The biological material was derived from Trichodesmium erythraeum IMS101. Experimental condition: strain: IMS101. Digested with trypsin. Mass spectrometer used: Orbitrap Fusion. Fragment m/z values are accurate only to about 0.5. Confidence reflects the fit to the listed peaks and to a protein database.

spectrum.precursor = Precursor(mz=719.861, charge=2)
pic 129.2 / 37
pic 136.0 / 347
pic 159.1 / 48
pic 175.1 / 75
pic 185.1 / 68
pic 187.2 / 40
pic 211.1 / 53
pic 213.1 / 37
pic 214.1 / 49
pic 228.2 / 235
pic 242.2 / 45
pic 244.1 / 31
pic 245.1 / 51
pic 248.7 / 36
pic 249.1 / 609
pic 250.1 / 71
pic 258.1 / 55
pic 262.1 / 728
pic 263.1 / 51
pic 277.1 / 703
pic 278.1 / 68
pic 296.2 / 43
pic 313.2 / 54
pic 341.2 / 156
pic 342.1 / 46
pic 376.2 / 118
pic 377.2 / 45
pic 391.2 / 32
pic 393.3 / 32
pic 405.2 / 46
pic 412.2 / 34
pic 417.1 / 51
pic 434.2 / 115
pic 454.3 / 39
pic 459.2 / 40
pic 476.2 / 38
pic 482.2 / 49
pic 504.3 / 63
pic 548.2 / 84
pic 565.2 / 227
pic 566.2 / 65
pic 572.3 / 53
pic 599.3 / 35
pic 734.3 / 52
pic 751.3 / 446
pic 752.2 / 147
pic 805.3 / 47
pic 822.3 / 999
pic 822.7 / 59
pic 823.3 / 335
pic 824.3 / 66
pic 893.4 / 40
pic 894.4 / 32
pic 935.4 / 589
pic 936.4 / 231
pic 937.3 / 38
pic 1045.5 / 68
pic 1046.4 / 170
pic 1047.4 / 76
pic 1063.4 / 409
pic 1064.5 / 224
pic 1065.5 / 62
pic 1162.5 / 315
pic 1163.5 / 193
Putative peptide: YLVQIAWMGDSR - 99%
Modified residues: none
Monoisotopic mass: 1437.7075 Da
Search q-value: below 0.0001
From protein: Protein serine/threonine phosphatase (Tery_3509, Q10YS5)
Position in protein: 131-142
Organism: Trichodesmium erythraeum
Measured neutral mass: 1437.707 Da
Order not fixed by the main ion series: Y1-L2, G9-D10
Matched peaks:
pic 129.2 / 37 unassigned
pic 136.0 / 347 unassigned
pic 159.1 / 48 Imm-W
pic 175.1 / 75 y1
pic 185.1 / 68 unassigned
pic 187.2 / 40 unassigned
pic 211.1 / 53 unassigned
pic 213.1 / 37 unassigned
pic 214.1 / 49 unassigned
pic 228.2 / 235 unassigned
pic 242.2 / 45 unassigned
pic 244.1 / 31 y2-H2O
pic 245.1 / 51 y2-NH3
pic 248.7 / 36 unassigned
pic 249.1 / 609 a2
pic 250.1 / 71 unassigned
pic 258.1 / 55 unassigned
pic 262.1 / 728 y2
pic 263.1 / 51 unassigned
pic 277.1 / 703 b2
pic 278.1 / 68 unassigned
pic 296.2 / 43 unassigned
pic 313.2 / 54 unassigned
pic 341.2 / 156 unassigned
pic 342.1 / 46 unassigned
pic 376.2 / 118 b3
pic 377.2 / 45 unassigned
pic 391.2 / 32 unassigned
pic 393.3 / 32 unassigned
pic 405.2 / 46 unassigned
pic 412.2 / 34 unassigned
pic 417.1 / 51 y4-NH3
pic 434.2 / 115 y4
pic 454.3 / 39 unassigned
pic 459.2 / 40 unassigned
pic 476.2 / 38 a4
pic 482.2 / 49 unassigned
pic 504.3 / 63 b4
pic 548.2 / 84 y5-NH3
pic 565.2 / 227 y5
pic 566.2 / 65 y5+i
pic 572.3 / 53 unassigned
pic 599.3 / 35 b5-H2O
pic 734.3 / 52 y6-NH3
pic 751.3 / 446 y6
pic 752.2 / 147 y6+i
pic 805.3 / 47 y7-NH3
pic 822.3 / 999 y7
pic 822.7 / 59 unassigned
pic 823.3 / 335 unassigned
pic 824.3 / 66 unassigned
pic 893.4 / 40 unassigned
pic 894.4 / 32 unassigned
pic 935.4 / 589 y8
pic 936.4 / 231 y8+i
pic 937.3 / 38 unassigned
pic 1045.5 / 68 unassigned
pic 1046.4 / 170 y9-NH3
pic 1047.4 / 76 y9-NH3+i
pic 1063.4 / 409 y9
pic 1064.5 / 224 y9+i
pic 1065.5 / 62 unassigned
pic 1162.5 / 315 y10
pic 1163.5 / 193 y10+i